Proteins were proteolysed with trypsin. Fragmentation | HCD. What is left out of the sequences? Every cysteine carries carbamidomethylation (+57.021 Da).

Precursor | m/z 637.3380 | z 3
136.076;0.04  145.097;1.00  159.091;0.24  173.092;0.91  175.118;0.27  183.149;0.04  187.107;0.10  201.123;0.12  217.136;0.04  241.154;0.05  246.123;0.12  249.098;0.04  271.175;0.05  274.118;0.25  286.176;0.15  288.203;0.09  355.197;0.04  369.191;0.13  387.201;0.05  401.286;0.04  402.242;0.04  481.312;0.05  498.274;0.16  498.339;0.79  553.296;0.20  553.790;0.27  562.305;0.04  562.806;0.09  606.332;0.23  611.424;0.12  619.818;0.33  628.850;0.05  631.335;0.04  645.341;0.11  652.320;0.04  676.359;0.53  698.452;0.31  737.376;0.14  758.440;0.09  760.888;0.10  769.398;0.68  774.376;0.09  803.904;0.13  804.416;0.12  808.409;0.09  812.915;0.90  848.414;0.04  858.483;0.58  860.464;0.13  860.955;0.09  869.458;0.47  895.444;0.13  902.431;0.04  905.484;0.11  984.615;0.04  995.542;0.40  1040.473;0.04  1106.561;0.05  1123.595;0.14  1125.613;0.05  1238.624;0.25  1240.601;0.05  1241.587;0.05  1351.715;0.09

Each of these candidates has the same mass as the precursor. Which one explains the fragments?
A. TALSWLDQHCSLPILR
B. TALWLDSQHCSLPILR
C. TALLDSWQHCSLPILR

A
The number of matched b and y ions is 20 for A, 15 for B and 15 for C.

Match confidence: almost certain
Identified fragments: 145.097: a(2) | 159.091: immonium W | 173.092: b(2) | 175.118: y(1) | 201.123: int(LS) | 246.123: int(SW-CO) | 271.175: y(2)-NH3 | 274.118: int(SW) | 286.176: b(3) | 288.203: y(2) | 355.197: b(4)-H2O | 369.191: int(LSW-H2O) | 387.201: int(LSW) | 401.286: y(3) | 481.312: y(4)-NH3 | 498.274: y(8)++ | 498.339: y(4) | 553.296: y(9)-H2O++ | 553.790: y(9)-NH3++ | 562.305: y(9)++ | 611.424: y(5) | 619.818: y(10)++ | 631.335: precursor-H2O+++ | 676.359: y(11)++ | 698.452: y(6) | 760.888: y(12)-NH3++ | 769.398: y(12)++ | 803.904: y(13)-H2O++ | 812.915: y(13)++ | 858.483: y(7) | 869.458: y(14)++ | 995.542: y(8) | 1123.595: y(9) | 1238.624: y(10) | 1351.715: y(11)